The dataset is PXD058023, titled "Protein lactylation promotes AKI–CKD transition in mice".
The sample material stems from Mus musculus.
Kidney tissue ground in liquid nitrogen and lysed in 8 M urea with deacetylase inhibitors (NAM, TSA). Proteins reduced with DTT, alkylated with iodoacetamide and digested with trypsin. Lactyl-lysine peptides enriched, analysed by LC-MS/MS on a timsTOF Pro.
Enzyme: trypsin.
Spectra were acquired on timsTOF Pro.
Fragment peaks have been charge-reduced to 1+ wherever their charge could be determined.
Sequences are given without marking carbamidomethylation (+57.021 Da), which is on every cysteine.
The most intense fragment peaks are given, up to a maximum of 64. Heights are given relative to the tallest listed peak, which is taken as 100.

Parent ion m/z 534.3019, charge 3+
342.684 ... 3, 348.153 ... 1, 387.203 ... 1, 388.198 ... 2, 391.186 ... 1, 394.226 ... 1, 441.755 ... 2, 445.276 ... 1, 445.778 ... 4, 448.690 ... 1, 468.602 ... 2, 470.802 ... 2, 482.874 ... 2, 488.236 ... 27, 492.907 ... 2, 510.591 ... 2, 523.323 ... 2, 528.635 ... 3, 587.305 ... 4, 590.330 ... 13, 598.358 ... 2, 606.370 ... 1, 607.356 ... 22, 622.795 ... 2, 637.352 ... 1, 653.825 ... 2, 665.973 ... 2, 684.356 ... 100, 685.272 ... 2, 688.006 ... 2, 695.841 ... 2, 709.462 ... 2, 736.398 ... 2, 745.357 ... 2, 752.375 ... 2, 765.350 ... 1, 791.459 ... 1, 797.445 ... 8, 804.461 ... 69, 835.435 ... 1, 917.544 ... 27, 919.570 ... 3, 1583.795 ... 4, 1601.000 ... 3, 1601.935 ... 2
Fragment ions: y3 +EDK 391.186, y4 +P 488.236, y5 +V 587.305, y6 +P 684.356, y6^2 342.684, y7 +I 797.445, y10^2 +ALK[hydroxyisobutyryl] 598.358, b5 590.330, b6 +K[hydroxyisobutyryl] 804.461, b7 +I 917.544, b3-H2O 388.198, b6-NH3^2 394.226, precursor-NH3^3 528.635
Match: KYNALK[hydroxyisobutyryl]IPVPEDK, probability 90%
Modified residues: hydroxyisobutyrylation on K6; Chemical formula: C74H121N17O22; Mass error: -2.1 ppm; Cleavages seen: 7 of 12; Protein's organism: Mus musculus